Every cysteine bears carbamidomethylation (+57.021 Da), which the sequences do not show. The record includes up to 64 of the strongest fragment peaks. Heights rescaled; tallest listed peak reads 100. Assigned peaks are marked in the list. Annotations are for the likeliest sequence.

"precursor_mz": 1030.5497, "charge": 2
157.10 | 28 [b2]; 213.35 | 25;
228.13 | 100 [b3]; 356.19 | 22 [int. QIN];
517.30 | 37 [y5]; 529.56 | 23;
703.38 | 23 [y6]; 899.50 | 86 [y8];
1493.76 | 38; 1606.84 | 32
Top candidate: GVAVQINAFNFPVWGALEK
Conf.: probable, 90%
Formula: C98H146N24O25
Calculated monoisotopic mass: 2059.0891 Da
Precursor mass error: -2.1 ppm
Backbone bonds with an ion: 5 of 18
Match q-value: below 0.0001
Measured neutral mass: 2059.085 Da
Order taken from the database: G1-V2, V4-F11, P12-V13, G15-K19

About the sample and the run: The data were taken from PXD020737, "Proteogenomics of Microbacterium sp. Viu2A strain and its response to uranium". The sample originates from Microbacterium sp. Sample details: strain: Viu2A. Cleaved with trypsin. What were the spectra measured on? Q Exactive HF.